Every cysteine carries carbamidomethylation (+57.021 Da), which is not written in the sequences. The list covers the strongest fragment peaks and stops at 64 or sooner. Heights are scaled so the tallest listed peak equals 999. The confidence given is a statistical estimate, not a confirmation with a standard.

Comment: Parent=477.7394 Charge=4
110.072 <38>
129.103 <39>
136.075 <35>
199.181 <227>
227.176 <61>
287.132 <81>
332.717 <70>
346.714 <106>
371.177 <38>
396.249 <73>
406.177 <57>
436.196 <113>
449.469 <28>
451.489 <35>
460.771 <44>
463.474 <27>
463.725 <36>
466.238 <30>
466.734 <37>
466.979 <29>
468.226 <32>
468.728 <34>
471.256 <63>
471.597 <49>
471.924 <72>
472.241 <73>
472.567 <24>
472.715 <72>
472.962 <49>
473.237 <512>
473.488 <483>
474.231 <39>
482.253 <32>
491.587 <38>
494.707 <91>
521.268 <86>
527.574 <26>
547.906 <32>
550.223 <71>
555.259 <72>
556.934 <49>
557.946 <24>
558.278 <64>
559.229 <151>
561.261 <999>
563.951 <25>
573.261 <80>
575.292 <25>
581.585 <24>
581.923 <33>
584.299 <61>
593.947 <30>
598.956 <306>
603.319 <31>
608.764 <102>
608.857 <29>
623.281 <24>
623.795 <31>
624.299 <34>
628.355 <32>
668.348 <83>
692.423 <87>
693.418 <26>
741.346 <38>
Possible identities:
  LITRAHVECSPAHTCR 99%
PTMs: only the fixed ones
Molecular formula: C78H130N28O24S2
Monoisotopic mass: 1906.9254 Da
Share of listed intensity explained: 73%
Cleavages seen: 9 of 15
Order taken from the database: R4-H6, C9-S10, P11-A12, T14-R16
Peak identities: {"110.072": "immonium H", "199.181": "a2", "227.176": "b2", "287.132": "y4^2", "346.714": "b6^2", "371.177": "y6^2", "396.249": "b7^2", "406.177": "y10^3", "436.196": "y3", "449.469": "y15^4", "460.771": "b8^2", "473.237": "p-18^4", "473.488": "p-17^4", "491.587": "b13^3", "494.707": "y8^2", "527.574": "y13^3", "550.223": "y9-18^2", "559.229": "y9^2", "561.261": "y14^3", "573.261": "y4", "575.292": "b10-18^2", "584.299": "b10^2", "598.956": "y15^3", "608.764": "y10^2", "668.348": "b12^2", "692.423": "b6", "741.346": "y6"}

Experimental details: Experimental condition: run type: standard. Fragmentation was carried out by HCD. Origin: chemical peptide synthesis.